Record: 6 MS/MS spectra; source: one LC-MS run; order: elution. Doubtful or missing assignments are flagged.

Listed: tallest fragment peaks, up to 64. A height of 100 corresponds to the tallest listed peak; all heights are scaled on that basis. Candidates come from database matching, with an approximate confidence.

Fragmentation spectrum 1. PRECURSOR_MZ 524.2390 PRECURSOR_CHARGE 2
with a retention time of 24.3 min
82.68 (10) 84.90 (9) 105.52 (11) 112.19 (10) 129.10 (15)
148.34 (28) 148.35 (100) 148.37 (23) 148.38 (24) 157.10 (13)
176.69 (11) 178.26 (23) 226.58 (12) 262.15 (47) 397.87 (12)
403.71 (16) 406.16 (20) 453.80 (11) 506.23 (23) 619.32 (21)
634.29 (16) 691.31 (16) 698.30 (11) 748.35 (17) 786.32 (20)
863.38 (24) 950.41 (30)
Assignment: PSDEKNDSR
Est. probability: 0.99
Chemical formula: C40H66N14O19
Theoretical neutral mass: 1046.4629 Da
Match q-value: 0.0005
Termini: one end was not made by the enzyme
Peak labels: y2 +SR 262.15, y5 +KND 619.32, y6 +E 748.35, y7 +D 863.38, y8 +S 950.41, b7 786.32, a2 157.10

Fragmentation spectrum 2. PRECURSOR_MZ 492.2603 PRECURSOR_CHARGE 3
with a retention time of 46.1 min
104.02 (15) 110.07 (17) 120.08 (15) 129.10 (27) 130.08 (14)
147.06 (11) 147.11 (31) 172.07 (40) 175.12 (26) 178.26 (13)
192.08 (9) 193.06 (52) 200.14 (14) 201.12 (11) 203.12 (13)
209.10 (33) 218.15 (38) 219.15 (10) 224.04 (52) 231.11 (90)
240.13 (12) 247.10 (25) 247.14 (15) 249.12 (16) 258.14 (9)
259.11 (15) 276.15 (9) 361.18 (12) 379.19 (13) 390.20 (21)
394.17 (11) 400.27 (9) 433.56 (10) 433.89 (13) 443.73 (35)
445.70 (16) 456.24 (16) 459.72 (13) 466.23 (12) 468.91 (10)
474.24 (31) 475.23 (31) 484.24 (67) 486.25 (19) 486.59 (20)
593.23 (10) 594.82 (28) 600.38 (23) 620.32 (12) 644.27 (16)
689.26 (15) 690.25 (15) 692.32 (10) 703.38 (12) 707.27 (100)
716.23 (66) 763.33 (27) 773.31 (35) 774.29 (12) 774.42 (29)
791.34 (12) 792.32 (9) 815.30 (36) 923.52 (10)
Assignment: ASQHQWHSLKPR
Est. probability: 0.60
Peak labels: y1 +R 175.12, y3 +KP 400.27, y5 +SL 600.38, y7 +WH 923.52, y9 2+ +HQ 594.82, p-H2O 3+ 486.25, p-NH3 3+ 486.59, immonium H 110.07

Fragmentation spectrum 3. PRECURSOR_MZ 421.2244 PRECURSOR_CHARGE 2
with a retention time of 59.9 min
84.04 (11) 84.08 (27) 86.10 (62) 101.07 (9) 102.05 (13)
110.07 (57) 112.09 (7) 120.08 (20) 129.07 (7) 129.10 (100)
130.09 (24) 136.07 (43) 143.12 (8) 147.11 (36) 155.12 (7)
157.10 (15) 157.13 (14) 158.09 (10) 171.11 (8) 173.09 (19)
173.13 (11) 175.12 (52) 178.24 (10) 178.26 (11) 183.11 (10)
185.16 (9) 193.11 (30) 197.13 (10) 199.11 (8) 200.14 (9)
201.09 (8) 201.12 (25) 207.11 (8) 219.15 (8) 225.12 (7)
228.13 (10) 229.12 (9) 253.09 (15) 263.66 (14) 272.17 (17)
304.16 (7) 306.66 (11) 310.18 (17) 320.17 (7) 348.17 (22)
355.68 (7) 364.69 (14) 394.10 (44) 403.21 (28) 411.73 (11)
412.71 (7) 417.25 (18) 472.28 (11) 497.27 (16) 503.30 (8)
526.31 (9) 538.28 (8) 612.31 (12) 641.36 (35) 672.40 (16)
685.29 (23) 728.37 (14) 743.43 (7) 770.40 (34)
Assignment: AEE[-18.0106]ILER
Est. probability: 0.85
Chemical formula: C36H60N10O13
Theoretical neutral mass: 840.4341 Da
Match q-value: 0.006
Peak labels: y1 +R 175.12, y2 +E 304.16, y3 +L 417.25, y5 +E[-18.0106]I 641.36, y6 +E 770.40, b2 +AE 201.09, b5 +E[-18.0106]IL 538.28, y1-NH3 158.09, a2 173.09, p-NH3 2+ 412.71, immonium E-H2O 84.04, immonium L/I 86.10, immonium E 102.05, immonium R-NH3 112.09

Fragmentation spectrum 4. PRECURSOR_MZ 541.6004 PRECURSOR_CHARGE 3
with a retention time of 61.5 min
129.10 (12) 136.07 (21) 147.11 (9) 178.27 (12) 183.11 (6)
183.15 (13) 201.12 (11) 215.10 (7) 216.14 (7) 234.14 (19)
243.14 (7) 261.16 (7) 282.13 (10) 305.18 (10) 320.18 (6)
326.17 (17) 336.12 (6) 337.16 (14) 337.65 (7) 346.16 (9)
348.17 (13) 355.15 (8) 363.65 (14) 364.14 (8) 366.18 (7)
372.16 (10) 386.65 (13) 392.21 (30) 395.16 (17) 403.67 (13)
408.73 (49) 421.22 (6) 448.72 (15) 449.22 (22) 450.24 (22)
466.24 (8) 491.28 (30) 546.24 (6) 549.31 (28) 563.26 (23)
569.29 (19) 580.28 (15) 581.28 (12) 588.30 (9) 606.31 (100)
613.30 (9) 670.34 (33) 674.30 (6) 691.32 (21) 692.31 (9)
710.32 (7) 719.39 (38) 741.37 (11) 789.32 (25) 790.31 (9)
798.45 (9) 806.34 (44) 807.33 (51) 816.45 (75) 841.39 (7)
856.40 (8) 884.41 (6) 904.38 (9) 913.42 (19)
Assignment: not identified

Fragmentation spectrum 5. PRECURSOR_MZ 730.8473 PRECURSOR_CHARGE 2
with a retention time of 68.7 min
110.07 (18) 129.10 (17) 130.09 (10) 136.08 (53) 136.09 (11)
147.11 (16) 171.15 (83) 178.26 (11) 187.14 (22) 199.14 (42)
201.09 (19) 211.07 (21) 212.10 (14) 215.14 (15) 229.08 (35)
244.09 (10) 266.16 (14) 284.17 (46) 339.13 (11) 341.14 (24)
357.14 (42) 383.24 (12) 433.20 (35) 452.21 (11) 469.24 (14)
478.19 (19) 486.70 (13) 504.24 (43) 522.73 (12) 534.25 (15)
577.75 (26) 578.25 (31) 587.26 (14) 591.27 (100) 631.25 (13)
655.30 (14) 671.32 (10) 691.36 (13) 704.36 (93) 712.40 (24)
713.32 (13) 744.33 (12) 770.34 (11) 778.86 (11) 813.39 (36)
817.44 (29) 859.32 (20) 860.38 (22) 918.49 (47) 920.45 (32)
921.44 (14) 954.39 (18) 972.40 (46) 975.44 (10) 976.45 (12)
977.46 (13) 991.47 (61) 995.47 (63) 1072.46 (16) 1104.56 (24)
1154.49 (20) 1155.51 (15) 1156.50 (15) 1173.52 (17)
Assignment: [+42.0106]-ADQLANDTENSLK
Est. probability: 0.50
Lower-ranked matches: [+42.0106]-ADQLANDTENSIK, probability 0.25
Peak labels (top candidate): y1 +K 147.11, y6 691.36, y8 +ND 920.45, y9 +A 991.47, y10 +L 1104.56, b2 +[+42.0106]-AD 229.08, b3 +Q 357.14, b6 +LAN 655.30, b7 +D 770.34, y1-H2O 129.10, y1-NH3 130.09, b2-H2O 211.07, b3-H2O 339.13, b4-H2O 452.21, a2 201.09

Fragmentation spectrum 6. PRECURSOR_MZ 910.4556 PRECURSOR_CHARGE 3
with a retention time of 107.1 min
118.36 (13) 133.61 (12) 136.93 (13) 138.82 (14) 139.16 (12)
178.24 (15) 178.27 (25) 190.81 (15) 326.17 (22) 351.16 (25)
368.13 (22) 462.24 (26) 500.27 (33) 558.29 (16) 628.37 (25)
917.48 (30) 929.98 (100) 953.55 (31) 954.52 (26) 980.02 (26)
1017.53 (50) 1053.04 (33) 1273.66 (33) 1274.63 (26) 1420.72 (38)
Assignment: SAGYM[+15.9949]VFVPDILFGDAISSDKPIDR
Est. probability: 0.90
Chemical formula: C123H189N29O39S
Theoretical neutral mass: 2728.3418 Da
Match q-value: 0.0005
Termini: one end was not made by the enzyme
Peak labels: y4 500.27, y5 +K 628.37, y8 +SSD 917.48, y12 1273.66, y13 +F 1420.72, y17 2+ 929.98, y19 2+ +FV 1053.04, PDI internal 326.17, GYM[+15.9949] internal 368.13

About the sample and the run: Sample conditions: organism: Saccharomyces cerevisiae. Cleaved with trypsin. Fragmentation = HCD.